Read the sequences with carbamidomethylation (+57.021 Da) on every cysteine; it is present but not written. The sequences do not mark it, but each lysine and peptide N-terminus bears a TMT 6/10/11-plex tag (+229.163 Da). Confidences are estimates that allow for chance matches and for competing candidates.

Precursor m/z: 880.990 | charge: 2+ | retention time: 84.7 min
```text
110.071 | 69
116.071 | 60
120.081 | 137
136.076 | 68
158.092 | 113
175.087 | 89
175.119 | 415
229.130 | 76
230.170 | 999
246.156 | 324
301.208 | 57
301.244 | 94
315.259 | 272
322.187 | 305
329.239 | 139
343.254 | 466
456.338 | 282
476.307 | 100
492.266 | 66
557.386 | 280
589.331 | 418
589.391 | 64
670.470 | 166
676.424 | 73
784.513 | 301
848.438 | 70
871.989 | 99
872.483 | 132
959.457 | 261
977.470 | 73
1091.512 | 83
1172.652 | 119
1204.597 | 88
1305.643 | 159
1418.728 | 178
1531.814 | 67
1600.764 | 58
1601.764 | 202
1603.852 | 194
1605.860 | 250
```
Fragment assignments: y1 +R (175.119), y2 +A (246.156), y5 +TLE (589.331), y8 +W(ox)AD (977.470), y9 +N (1091.512), y10 +L (1204.597), y11 +T (1305.643), y12 +L (1418.728), b1 +L (343.254), b2 +L (456.338), b3 +T (557.386), b4 +L (670.470), b5 +N (784.513), b8 +W(ox)AD (1172.652), y1-17 (158.092), y2-17 (229.130), y8-18 (959.457), a1 (315.259), precursor-18(2+) (871.989), precursor-17(2+) (872.483), tag ion (230.170)
Possible peptides:
1. LLTLNW(ox)ADTLEAR	70%
Precursor neutral mass: 1759.965 Da

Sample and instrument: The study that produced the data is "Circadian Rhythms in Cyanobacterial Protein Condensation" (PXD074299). The sample originates from Synechococcus elongatus PCC 7942 = FACHB-805. Conditions of this sample: strain: PCC 7942; time: dawn; extract: soluble supernatant fraction. Proteolysis was carried out with trypsin. Instrument and fragmentation method: Orbitrap Fusion Lumos, HCD.